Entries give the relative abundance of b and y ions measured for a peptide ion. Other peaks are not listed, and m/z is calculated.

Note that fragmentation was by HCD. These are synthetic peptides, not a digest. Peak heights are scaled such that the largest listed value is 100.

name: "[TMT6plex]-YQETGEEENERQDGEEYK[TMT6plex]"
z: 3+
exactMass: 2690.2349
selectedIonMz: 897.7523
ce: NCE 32
mz_array: [376.276,393.234,521.292,539.339,627.320,650.335,668.382,748.863,751.382,797.863,808.404,813.384,854.446,877.905,919.406,937.446,969.473,970.937,1021.461,1066.489,1076.959,1085.982,1097.531,1150.012,1195.532]
intensity_array: [82,62,53,54,28,62,46,27,34,12,25,17,100,14,50,40,32,19,30,47,16,11,26,12,27]
label: ["y1","b1","b2","y2","y8++","b3","y3","y10++","b4","b11++","b5","y11++","y5","y12++","b13++","b6","y6","y14++","y15++","b7","b16++","y16++","y7","y17++","b8"]

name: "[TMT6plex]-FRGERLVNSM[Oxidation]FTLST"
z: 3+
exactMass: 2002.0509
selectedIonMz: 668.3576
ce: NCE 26
mz_array: [120.066,207.098,320.182,360.206,601.354,644.870,718.388,719.404,791.922,842.446,898.988,942.504]
intensity_array: [38,86,6,3,11,2,8,2,14,54,100,33]
label: ["y1","y2","y3","b4++","b8++","b9++","b10++","b4","b11++","b12++","b13++","b14++"]

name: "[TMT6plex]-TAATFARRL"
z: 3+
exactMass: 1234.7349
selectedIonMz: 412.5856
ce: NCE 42
mz_array: [288.203,331.218,331.708,402.255,417.751,453.269,473.292,474.777,574.340,721.408,792.445,834.494]
intensity_array: [12,49,2,100,3,6,66,5,17,7,5,2]
label: ["y2","b1","y5++","b2","y7++","y8++","b3","b7++","b4","b5","b6","y7"]

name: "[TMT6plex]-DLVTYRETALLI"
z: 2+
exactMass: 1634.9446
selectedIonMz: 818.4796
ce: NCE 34
mz_array: [132.102,245.186,345.197,458.281,489.285,489.785,553.806,557.350,604.330,639.848,658.397,696.390,752.932,815.499,821.461,977.562,978.562,1079.609,1178.678,1207.652,1278.689,1291.762,1391.773]
intensity_array: [3,15,43,22,12,3,6,23,12,46,17,100,79,3,11,2,7,16,15,3,5,24,7]
label: ["y1","y2","b1","b2","b6++","y8++","b7++","b3","b8++","b9++","b4","b10++","b11++","y7","b5","b6","y8","y9","y10","b8","b9","y11","b10"]

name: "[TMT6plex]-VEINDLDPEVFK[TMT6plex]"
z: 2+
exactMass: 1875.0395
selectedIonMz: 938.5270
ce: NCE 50
mz_array: [329.239,376.276,458.281,523.344,571.365,622.413,685.408,751.455,800.435,848.508,913.519,1028.546]
intensity_array: [77,27,100,18,12,7,10,2,32,6,2,6]
label: ["b1","y1","b2","y2","b3","y3","b4","y4","b5","y5","b6","b7"]

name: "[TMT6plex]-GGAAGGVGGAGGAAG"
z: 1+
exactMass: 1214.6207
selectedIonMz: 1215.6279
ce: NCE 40
mz_array: [287.192,344.213,415.250,486.287,543.309,600.330,699.399,756.420,813.442,884.479,941.500,998.522]
intensity_array: [23,45,86,53,58,100,27,24,25,7,11,8]
label: ["b1","b2","b3","b4","b5","b6","b7","b8","b9","b10","b11","b12"]

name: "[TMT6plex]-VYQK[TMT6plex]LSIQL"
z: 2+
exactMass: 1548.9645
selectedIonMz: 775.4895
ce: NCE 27
mz_array: [260.160,329.239,373.245,489.313,492.302,545.855,573.361,589.371,611.374,620.361,645.913,709.942,930.619,977.618,1058.677,1090.703,1177.734,1221.740,1290.819]
intensity_array: [10,27,2,11,6,17,1,33,1,5,74,100,4,2,3,3,4,14,6]
label: ["y2","b1","y3","b4++","b2","b5++","y5","b6++","y8++","b3","b7++","b8++","y6","b4","y7","b5","b6","y8","b7"]

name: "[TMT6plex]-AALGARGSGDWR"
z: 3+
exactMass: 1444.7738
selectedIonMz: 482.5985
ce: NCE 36
mz_array: [175.119,301.207,361.198,372.244,385.248,476.225,485.328,485.785,533.247,537.776,542.350,543.299,573.294,613.387,620.279,636.338,677.300]
intensity_array: [18,6,81,10,4,1,7,3,2,1,14,100,2,6,3,4,13]
label: ["y1","b1","y2","b2","b6++","y3","b3","b9++","y4","y10++","b4","b10++","y11++","b5","y5","b11++","y6"]

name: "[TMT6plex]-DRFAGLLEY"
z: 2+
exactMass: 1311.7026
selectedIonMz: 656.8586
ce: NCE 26
mz_array: [182.081,311.124,345.197,360.206,388.716,424.208,445.258,501.298,501.800,566.322,719.404,776.425,889.509,968.520,1002.593,1131.636]
intensity_array: [9,4,6,2,2,2,7,3,27,100,1,2,8,5,11,6]
label: ["y1","y2","b1","b4++","b5++","y3","b6++","b2","b7++","b8++","b4","b5","b6","y8","b7","b8"]

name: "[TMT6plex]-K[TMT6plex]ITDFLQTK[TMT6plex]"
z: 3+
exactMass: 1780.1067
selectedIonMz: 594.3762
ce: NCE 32
mz_array: [294.218,303.195,350.760,376.276,401.284,458.797,477.323,532.331,588.873,605.382,652.903,703.426,718.466,865.534,916.587,980.561,1063.655,1081.609,1176.739]
intensity_array: [5,2,7,11,7,100,21,24,20,15,11,2,4,9,2,1,1,1,1]
label: ["b1++","y3++","b2++","y1","b3++","b4++","y2","b5++","b6++","y3","b7++","b8++","y4","y5","b4","y6","b5","y7","b6"]

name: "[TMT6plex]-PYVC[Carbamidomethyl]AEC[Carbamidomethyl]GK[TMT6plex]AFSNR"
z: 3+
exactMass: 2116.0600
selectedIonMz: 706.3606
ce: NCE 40
mz_array: [175.119,289.162,327.223,376.194,476.282,490.286,504.793,523.262,584.808,589.355,594.299,649.330,684.848,749.385,762.391,764.864,797.910,814.398,820.422,871.444,895.929,914.960,949.465,971.981,1008.579,1109.496,1166.517,1168.609,1297.652,1368.689,1528.720,1627.788,1790.852]
intensity_array: [100,11,2,17,4,85,7,21,23,66,23,8,10,48,21,19,15,18,26,8,12,4,31,26,13,7,6,21,16,18,32,12,7]
label: ["y1","y2","b1","y3","y6++","b2","y7++","y4","y8++","b3","y5","y9++","y10++","b4","b9++","y11++","b10++","y12++","b5","b11++","y13++","b12++","b6","b13++","y7","b7","b8","y8","y9","y10","y11","y12","y13"]